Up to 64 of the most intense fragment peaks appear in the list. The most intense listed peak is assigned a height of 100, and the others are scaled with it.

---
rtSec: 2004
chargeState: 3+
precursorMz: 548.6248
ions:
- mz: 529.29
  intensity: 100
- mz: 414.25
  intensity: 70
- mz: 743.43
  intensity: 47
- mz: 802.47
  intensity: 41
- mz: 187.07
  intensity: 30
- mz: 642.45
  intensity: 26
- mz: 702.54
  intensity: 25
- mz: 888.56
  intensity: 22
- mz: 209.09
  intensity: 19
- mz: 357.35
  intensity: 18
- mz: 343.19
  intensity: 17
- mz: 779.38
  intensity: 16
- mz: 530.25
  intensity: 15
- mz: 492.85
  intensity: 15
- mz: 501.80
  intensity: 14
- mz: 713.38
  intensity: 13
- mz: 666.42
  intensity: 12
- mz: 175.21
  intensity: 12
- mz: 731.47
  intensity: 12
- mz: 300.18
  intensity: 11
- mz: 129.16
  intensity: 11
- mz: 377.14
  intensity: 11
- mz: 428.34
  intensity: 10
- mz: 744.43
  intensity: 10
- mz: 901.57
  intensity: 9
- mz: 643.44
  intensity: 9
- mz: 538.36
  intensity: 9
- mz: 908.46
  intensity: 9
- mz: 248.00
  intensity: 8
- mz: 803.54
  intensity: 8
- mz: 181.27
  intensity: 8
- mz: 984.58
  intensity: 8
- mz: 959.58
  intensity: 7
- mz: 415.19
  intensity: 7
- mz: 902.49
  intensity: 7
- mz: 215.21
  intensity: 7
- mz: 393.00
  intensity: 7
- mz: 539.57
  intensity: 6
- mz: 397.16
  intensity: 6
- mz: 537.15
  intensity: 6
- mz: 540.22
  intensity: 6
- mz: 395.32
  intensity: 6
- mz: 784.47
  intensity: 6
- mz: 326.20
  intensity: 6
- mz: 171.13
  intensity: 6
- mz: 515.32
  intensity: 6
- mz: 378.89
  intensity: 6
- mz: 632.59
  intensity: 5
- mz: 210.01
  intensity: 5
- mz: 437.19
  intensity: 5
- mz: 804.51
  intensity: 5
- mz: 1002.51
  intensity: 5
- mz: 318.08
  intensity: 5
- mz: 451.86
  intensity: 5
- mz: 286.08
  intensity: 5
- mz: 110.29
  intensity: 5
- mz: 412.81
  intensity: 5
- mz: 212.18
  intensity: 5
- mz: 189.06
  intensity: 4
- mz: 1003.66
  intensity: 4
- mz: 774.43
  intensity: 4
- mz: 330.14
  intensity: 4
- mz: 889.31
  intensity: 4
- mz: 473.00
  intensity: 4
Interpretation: KVEASESAVTIDAPAR
Assignment confidence: 0.99
Could also be: n/a
Mods: none
Calculated monoisotopic mass: 1642.8526 Da
Error: -0.0 ppm
Intensity explained: 57%
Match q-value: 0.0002
Annotation: y1 at 175.21, y3 at 343.19, b3 at 357.35, y8-H2O 2+ at 412.81, y4 at 414.25, y4 isotope at 415.19, b4 at 428.34, b10 2+ at 501.80, b5 at 515.32, y5 at 529.29, y5 isotope at 530.25, y6 at 642.45, y6 isotope at 643.44, b7-H2O at 713.38, b7 at 731.47, y7 at 743.43, y7 isotope at 744.43, b8-H2O at 784.47, b8 at 802.47, b8 isotope at 803.54, b9 at 901.57, b10-H2O at 984.58, b10 at 1002.51

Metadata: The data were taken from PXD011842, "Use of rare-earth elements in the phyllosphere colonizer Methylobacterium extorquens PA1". Biological source: Methylorubrum extorquens PA1. Experimental condition: strain: PA1; material: bacterial cells. Protease for the digest: trypsin. Instrument and fragmentation method: Orbitrap Fusion, HCD. The fragment scans are low resolution (about ±0.5 m/z).